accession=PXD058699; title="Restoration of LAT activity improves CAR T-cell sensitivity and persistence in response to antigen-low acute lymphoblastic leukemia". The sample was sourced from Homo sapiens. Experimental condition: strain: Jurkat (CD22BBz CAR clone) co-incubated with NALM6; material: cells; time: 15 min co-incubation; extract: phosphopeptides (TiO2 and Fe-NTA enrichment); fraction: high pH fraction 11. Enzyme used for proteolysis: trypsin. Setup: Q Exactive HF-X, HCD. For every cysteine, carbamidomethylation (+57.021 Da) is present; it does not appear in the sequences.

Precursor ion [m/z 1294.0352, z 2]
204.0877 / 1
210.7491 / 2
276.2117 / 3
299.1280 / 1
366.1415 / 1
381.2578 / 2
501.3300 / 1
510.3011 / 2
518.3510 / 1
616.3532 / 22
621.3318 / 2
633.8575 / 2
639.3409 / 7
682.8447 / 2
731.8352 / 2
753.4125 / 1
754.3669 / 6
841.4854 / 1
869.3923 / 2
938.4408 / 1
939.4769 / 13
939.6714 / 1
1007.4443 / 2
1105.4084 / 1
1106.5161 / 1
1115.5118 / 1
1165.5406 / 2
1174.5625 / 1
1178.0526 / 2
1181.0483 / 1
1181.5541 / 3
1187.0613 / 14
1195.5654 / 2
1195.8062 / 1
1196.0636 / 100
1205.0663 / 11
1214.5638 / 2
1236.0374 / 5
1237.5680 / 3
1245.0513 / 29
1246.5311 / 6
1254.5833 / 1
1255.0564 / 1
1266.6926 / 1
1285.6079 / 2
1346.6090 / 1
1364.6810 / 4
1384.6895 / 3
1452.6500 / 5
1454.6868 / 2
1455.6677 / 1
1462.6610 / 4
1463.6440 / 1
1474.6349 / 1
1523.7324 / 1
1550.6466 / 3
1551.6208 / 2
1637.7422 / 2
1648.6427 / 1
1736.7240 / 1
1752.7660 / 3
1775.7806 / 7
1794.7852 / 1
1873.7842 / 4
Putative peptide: R(+6.02)LPQDHADSCVVS(+79.97)S(+79.97)DDEELSR(+6.02)
Confidence: near certain
Modified residues: a heavy SILAC label on R1, phosphorylation on S13, phosphorylation on S14 and a heavy SILAC label on R21 | Formula: C84[13C]12H157N31O46P2S | Source protein: E3 ubiquitin-protein ligase RNF4 (RNF4, P78317) | Taxon: Homo sapiens | Residues whose order the peaks leave open: R1-L2, P3-Q4, A7-D8, S9-V11, L19-R21
Identified fragments:
276.2117 b2
366.1415 internal VVS(+79.97)
381.2578 y3
501.3300 b4
510.3011 y4
616.3532 b5
621.3318 y5-H2O
639.3409 y5
753.4125 b6
754.3669 y6
869.3923 y7
939.4769 b8
1105.4084 y9-H3PO4
1245.0513 parent-H3PO4²⁺
1285.6079 b11
1384.6895 b12